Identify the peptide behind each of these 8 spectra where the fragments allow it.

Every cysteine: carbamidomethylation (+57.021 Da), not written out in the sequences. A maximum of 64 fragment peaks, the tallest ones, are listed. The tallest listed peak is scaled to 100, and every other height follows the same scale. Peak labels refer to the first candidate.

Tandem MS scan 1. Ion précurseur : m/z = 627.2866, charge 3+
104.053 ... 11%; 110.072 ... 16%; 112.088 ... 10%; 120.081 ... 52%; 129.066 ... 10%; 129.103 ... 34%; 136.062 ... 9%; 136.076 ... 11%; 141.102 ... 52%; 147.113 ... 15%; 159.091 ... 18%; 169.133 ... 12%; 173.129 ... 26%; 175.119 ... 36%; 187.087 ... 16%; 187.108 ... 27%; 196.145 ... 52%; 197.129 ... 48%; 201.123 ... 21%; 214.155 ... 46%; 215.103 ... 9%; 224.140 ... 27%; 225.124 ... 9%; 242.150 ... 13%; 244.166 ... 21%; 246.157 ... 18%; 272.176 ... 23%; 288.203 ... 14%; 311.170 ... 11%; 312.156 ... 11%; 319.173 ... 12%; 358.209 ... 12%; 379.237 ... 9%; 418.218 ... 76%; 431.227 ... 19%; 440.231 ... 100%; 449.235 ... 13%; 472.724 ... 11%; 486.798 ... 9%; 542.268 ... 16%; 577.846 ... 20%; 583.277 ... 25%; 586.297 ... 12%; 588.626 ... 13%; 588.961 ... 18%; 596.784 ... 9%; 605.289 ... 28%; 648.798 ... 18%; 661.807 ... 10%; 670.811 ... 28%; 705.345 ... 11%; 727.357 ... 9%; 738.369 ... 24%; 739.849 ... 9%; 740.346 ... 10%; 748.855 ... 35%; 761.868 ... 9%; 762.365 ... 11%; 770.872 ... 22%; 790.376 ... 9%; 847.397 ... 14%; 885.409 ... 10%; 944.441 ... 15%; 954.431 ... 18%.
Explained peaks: 104.053: imm M | 110.072: imm H | 112.088: imm R-NH3 | 175.119: y1 | 214.155: a2 | 224.140: b2-H2O | 225.124: b2-NH3 | 242.150: b2 | 311.170: b3-H2O | 312.156: b3-NH3 | 319.173: y3 | 440.231: y8-H3PO4++ | 586.297: y6-H3PO4 | 605.289: y11-H3PO4++ | 670.811: y12-H3PO4++ | 727.357: y13-H3PO4++ | 770.872: y14-H3PO4++ | 885.409: b8-H2O
Suggested sequence: QLSLMSQDHRPTS[Phospho]SGR (tentative, 45%) / QLSLMS[Phospho]QDHRPTSSGR (speculative, 30%) / QLSLMSQDHRPT[Phospho]SSGR (speculative, 20%)
The peaks do not settle the modification site.
Neutral mass: 1878.838 Da

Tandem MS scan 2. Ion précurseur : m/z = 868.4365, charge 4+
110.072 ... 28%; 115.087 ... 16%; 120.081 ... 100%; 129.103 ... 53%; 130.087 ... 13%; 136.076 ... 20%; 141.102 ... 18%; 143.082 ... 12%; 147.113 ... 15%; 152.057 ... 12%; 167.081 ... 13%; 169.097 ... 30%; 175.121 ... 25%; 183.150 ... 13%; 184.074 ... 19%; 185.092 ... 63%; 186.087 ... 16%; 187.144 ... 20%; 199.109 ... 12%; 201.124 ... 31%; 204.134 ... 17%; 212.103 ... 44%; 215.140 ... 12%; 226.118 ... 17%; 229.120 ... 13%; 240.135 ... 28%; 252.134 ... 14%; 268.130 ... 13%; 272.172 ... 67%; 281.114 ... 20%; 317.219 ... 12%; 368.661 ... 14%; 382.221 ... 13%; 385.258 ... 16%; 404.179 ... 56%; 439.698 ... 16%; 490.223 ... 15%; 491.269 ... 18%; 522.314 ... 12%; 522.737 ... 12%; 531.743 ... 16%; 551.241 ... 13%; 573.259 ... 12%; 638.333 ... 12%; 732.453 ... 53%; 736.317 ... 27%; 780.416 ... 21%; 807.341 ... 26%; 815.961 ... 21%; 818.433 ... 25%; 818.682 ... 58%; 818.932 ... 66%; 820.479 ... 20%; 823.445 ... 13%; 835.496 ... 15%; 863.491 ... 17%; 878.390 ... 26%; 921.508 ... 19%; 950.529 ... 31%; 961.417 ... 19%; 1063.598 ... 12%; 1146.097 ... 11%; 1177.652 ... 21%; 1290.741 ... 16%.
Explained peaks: 110.072: imm H | 115.087: int. AA-CO | 141.102: int. PA-CO | 143.082: int. AA | 169.097: int. PA | 175.121: y1 | 186.087: int. AN | 199.109: int. TP | 201.124: int. LS | 212.103: int. PN | 272.172: y2 | 368.661: b7++ | 382.221: b4-H3PO4 | 385.258: y3 | 404.179: b8++ | 439.698: b9++ | 490.223: b10++ | 522.314: y4 | 531.743: b11-H2O++ | 551.241: b5 | 638.333: b7-H3PO4 | 732.453: y6 | 736.317: b7 | 780.416: b9-H3PO4 | 815.961: y15++ | 863.491: y7 | 878.390: b9 | 921.508: y17++ | 950.529: y8 | 961.417: b10-H2O | 1063.598: y9 | 1177.652: y10 | 1290.741: y11
Suggested sequence: RGS[Phospho]VAANAATTTTGSTTPNPATALNLSMPLHLPR with an M+1 precursor (firm, 98%)
Molecular formula: C143H242N45O51PS
Bonds covered: 17 of 33
Neutral mass: 3469.717 Da (M+1 peak)

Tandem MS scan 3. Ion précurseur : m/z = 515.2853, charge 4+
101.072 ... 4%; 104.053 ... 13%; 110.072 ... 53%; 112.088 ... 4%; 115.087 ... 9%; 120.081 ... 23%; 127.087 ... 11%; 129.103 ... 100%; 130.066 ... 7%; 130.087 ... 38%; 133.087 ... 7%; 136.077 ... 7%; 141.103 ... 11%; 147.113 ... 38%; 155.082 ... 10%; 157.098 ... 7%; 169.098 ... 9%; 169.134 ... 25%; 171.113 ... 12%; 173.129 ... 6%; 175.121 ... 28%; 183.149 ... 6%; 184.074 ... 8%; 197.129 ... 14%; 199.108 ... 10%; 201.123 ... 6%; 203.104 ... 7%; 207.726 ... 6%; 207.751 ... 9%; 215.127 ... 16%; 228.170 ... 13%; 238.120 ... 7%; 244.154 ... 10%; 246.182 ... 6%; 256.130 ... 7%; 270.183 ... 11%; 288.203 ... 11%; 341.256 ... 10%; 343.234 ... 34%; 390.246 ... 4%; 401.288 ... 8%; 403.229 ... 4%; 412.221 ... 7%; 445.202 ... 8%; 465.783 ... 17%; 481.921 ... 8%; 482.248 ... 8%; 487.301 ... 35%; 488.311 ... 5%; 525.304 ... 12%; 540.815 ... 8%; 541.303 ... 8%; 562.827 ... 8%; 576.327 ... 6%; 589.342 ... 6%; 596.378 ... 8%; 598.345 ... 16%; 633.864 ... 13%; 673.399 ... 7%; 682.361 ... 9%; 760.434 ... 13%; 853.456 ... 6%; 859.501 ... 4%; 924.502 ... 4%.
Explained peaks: none
Suggested sequence: unknown
Neutral mass: 2057.112 Da

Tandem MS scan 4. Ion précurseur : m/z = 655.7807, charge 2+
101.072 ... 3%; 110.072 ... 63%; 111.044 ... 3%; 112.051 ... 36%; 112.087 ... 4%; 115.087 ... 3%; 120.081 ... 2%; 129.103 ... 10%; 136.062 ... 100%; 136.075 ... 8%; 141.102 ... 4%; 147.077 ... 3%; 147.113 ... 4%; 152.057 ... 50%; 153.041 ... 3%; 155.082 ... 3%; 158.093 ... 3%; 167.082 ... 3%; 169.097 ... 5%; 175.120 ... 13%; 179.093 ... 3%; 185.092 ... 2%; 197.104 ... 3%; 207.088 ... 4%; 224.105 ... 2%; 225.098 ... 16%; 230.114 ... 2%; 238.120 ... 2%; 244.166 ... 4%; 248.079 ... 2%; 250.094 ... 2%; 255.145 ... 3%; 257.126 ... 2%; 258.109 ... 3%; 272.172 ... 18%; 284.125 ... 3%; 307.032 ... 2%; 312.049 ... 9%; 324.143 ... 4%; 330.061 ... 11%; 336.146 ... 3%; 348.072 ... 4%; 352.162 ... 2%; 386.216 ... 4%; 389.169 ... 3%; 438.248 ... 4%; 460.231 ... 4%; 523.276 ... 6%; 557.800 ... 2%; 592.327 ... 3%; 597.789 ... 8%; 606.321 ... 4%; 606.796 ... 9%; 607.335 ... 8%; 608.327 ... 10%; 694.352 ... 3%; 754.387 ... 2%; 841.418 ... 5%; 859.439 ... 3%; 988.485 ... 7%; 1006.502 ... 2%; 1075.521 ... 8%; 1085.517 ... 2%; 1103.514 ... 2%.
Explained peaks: 110.072: imm H | 112.087: imm R-NH3 | 120.081: imm F | 158.093: y1-NH3 | 175.120: y1 | 197.104: a2 | 207.088: b2-H2O | 225.098: b2 | 255.145: y2-NH3 | 272.172: y2 | 389.169: y7-H2O++ | 438.248: y4-H3PO4 | 606.796: precursor-H3PO4++ | 754.387: y8-H3PO4 | 841.418: y9-H3PO4 | 988.485: y10-H3PO4 | 1075.521: y11-H3PO4
Suggested sequence: HSFSGSATPS[Phospho]PR (fair, 75%) / HSFSGSAT[Phospho]PSPR (speculative, 10%) / HSFSGS[Phospho]ATPSPR (speculative, 5%) / HSFS[Phospho]GSATPSPR (speculative, 5%)
The peaks do not settle the modification site.
Neutral mass: 1309.547 Da

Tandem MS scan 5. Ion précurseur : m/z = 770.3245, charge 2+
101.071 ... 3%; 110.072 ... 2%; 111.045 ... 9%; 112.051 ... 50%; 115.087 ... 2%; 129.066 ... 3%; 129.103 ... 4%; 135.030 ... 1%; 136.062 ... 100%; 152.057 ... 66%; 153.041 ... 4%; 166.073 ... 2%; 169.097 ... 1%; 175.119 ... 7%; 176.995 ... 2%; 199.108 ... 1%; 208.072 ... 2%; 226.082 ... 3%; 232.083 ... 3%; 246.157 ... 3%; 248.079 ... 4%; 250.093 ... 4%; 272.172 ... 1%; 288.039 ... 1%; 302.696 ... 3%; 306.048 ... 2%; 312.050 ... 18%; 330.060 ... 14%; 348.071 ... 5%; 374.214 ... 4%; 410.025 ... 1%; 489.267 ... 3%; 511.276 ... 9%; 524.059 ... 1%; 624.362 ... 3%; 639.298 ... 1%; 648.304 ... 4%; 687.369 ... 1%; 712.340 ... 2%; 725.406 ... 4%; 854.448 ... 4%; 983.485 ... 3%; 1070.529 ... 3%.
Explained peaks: none
Suggested sequence: no reliable match
Neutral mass: 1538.634 Da

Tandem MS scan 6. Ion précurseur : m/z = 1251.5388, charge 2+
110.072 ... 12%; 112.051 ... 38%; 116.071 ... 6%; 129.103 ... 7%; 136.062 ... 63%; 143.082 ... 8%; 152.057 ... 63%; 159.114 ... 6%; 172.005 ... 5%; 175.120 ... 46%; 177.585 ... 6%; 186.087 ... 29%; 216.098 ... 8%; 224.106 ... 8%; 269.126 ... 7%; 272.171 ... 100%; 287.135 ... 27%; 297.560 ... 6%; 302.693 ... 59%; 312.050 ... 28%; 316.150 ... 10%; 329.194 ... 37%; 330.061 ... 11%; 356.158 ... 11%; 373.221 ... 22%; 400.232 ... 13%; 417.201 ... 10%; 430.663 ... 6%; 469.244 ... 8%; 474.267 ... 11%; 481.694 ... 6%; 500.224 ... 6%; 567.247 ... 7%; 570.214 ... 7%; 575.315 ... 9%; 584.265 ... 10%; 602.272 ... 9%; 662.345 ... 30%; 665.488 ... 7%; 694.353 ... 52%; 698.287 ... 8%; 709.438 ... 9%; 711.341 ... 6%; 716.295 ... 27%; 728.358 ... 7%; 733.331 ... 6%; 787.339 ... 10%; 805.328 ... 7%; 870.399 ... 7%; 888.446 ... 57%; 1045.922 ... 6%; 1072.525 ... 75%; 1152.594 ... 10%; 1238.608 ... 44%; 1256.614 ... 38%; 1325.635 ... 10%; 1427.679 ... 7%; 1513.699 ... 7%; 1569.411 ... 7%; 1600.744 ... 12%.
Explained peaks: 175.120: y1 | 186.087: b2 | 216.098: int. NT | 269.126: b3-H2O | 272.171: y2 | 287.135: b3 | 316.150: int. SLD | 356.158: b4-H2O | 373.221: y3 | 417.201: int. TSLD | 469.244: b5-H2O | 474.267: y4 | 575.315: y5 | 584.265: b6-H2O | 602.272: b6 | 662.345: y6 | 716.295: b7-NH3 | 787.339: b8-NH3 | 888.446: y8 | 1072.525: y10 | 1238.608: y12-H2O | 1256.614: y12 | 1325.635: y13-H3PO4 | 1513.699: y15-H3PO4 | 1600.744: y16-H3PO4
Suggested sequence: ANTSLDMASSTS[Phospho]PSPSPESTTTPR (fair, 75%) / ANTSLDMASSTSPS[Phospho]PSPESTTTPR (speculative, 15%)
The peaks do not settle the modification site.
Neutral mass: 2501.063 Da

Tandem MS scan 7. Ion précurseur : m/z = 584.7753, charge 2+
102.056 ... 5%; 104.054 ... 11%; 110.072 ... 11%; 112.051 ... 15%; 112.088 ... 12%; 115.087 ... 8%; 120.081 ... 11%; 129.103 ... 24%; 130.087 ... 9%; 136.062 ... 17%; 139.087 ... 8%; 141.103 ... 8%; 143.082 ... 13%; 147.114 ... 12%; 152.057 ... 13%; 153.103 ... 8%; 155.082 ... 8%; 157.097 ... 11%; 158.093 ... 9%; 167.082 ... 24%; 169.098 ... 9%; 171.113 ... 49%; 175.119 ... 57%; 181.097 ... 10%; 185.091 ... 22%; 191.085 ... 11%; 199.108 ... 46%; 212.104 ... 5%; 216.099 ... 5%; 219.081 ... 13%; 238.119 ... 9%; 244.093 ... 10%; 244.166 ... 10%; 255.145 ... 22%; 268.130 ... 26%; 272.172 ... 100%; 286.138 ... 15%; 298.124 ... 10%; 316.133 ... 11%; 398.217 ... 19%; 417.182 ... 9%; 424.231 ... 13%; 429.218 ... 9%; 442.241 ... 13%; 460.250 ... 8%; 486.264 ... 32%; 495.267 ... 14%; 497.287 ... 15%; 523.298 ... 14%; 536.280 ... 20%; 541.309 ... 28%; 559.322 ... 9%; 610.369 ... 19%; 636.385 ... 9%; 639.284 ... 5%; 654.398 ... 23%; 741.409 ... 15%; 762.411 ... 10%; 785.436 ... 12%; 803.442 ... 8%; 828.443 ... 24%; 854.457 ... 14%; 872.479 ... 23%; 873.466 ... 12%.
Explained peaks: 104.054: imm M | 112.088: imm R-NH3 | 157.097: int. PS-CO | 158.093: y1-NH3 | 167.082: int. PS-H2O | 171.113: a2 | 175.119: y1 | 181.097: b2-H2O | 185.091: int. PS | 191.085: int. SM-CO | 199.108: b2 | 219.081: int. SM | 255.145: y2-NH3 | 268.130: b3-H2O | 272.172: y2 | 286.138: b3 | 298.124: int. PSM-H2O | 316.133: int. PSM | 417.182: b4 | 429.218: int. PSML | 442.241: y4-H3PO4 | 541.309: y5-H3PO4 | 639.284: y5 | 654.398: y6-H3PO4 | 785.436: y7-H3PO4
Suggested sequence: TPSMLVTS[Phospho]PR (good, 95%)
Molecular formula: C46H82N13O18PS
Precursor mass error: +0.1 ppm
Bonds covered: 6 of 9
Neutral mass: 1167.536 Da

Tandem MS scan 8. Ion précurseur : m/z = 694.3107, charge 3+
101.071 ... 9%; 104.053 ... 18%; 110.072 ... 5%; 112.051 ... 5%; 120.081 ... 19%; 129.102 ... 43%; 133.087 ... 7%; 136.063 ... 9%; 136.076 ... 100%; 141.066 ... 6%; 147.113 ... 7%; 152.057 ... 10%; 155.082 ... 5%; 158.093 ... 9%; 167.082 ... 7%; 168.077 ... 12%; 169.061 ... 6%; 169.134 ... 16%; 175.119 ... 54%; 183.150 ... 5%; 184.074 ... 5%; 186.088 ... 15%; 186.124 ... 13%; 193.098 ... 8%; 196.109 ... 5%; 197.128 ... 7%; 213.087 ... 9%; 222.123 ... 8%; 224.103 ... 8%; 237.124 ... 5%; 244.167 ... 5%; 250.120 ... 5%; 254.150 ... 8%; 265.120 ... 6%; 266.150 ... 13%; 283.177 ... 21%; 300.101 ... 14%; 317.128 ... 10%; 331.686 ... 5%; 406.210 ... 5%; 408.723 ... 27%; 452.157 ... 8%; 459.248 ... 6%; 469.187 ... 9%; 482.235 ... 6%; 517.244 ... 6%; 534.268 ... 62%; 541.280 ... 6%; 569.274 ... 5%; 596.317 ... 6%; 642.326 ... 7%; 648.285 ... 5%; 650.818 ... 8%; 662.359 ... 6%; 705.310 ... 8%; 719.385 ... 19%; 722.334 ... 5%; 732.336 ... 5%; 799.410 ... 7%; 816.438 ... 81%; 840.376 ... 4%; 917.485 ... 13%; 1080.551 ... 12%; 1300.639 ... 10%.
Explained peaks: 101.071: a1 | 104.053: imm M | 120.081: imm F | 136.076: imm Y | 155.082: int. PG | 158.093: a2 | 168.077: b2-H2O | 169.061: b2-NH3 | 169.134: int. PV-CO | 175.119: y1 | 186.088: b2 | 186.124: int. GK | 197.128: int. PV | 237.124: int. YT-CO | 254.150: int. PVG | 265.120: int. YT | 283.177: int. PGK | 300.101: b3-NH3 | 317.128: b3 | 331.686: y5++ | 408.723: y7++ | 459.248: y8++ | 517.244: y4-NH3 | 534.268: y4 | 642.326: int. PGKPFD | 650.818: y11++ | 662.359: y5 | 719.385: y6 | 799.410: y7-NH3 | 816.438: y7 | 917.485: y8 | 1080.551: y9 | 1300.639: y11
Suggested sequence: QGMTS[Phospho]PVGYYTPGKPFDR (good, 90%) / QGMT[Phospho]SPVGYYTPGKPFDR (speculative, 10%)
The peaks do not settle the modification site.
Molecular formula: C90H134N23O30PS
Precursor mass error: -1.1 ppm
Bonds covered: 10 of 17
Neutral mass: 2079.910 Da

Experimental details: Source organism: Neurospora crassa. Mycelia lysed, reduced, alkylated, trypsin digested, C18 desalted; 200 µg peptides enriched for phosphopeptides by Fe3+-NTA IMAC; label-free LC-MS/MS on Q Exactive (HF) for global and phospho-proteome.